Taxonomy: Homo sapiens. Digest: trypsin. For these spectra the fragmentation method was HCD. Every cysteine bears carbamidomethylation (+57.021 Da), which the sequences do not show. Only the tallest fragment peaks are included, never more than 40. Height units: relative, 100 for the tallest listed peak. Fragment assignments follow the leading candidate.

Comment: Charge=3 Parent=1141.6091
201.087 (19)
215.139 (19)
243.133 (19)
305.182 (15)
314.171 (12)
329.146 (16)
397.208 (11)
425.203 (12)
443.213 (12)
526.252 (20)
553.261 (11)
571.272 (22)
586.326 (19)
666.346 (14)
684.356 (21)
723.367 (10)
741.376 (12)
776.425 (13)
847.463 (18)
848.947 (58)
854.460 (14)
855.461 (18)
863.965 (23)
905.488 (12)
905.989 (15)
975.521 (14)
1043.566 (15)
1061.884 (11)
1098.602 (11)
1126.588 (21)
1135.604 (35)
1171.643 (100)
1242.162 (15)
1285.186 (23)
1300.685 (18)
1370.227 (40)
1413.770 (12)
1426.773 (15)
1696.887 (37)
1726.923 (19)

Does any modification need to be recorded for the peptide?
No modification to report.

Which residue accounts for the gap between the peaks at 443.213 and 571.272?
A gap of 128.059 fits glutamine (Q), residue mass 128.059.

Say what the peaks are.
201.087 int AE
215.139 a2
243.133 b2
305.182 y3
314.171 b3
329.146 int AEQ
397.208 int LPGE
425.203 b4-18
443.213 b4
526.252 int PGELE
553.261 b5-18
571.272 b5
586.326 y11^2+
666.346 b6-18
684.356 b6
723.367 b7-18
741.376 b7
776.425 y7
847.463 y8
848.947 y16^2+
854.460 b8
863.965 b16^2+
905.488 y17^2+
905.989 y17^2+ isotope
975.521 y9
1126.588 b21^2+
1135.604 parent-18^3+
1171.643 y11
1285.186 y24^2+
1300.685 y12
1370.227 y26^2+
1413.770 y13
1426.773 y27^2+
1696.887 y16
1726.923 b16

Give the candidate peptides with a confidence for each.
ELAEQLGLSTGEKEKLPGELEPVQATQNKTGK
Estimated confidence: 0.99

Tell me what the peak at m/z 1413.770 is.
Assignment for m/z 1413.770: y13, i.e. the last 13 residues (LEPVQATQNKTGK), charge 1+.